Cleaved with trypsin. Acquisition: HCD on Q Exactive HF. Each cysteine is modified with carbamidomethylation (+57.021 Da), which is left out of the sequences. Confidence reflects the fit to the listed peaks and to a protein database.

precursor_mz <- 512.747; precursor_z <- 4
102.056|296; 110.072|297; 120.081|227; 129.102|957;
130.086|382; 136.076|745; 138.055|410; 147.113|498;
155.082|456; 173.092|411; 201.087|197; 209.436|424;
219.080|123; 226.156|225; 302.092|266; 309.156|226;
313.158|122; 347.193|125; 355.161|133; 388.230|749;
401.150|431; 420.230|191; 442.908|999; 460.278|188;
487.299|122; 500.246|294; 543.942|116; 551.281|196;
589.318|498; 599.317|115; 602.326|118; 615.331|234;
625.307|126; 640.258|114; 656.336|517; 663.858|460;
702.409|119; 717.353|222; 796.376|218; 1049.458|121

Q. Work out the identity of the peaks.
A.
- y1 +K, 147.113
- y3 +AE, 347.193
- y4 +L, 460.278
- y5 +E, 589.318
- y6 +I, 702.409
- y7++ +H, 420.230
- y9++ +FD, 551.281
- y10++ +K, 615.331
- y11++ +P, 663.858
- y11+++, 442.908
- y14+++ +STD, 543.942
- b2 +EA, 201.087
- y1-H2O, 129.102
- y1-NH3, 130.086
- b4-CH4SO, 355.161
- b4-H2O, 401.150
- a1, 102.056
- a2, 173.092
- internal AM(ox), 219.080
- internal PK, 226.156
- internal PKFDH, 625.307
- immonium H, 110.072
- immonium F, 120.081

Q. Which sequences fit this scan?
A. EAAM(ox)STDPKFDHIELAEK
How sure: near certain, 99%

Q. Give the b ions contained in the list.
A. b2.

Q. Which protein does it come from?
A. Heat shock 70 kDa protein 14 (HSP70-14, Q9S7C0), residues 716 to 733 (shared; other genes: 2).

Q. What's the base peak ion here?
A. The peak at m/z 442.908 is the ion y11+++, which here means the last 11 residues (PKFDHIELAEK), charge 3+.

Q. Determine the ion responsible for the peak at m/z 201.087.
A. m/z 201.087 is b2: the first 2 residues (EA), charge 1+.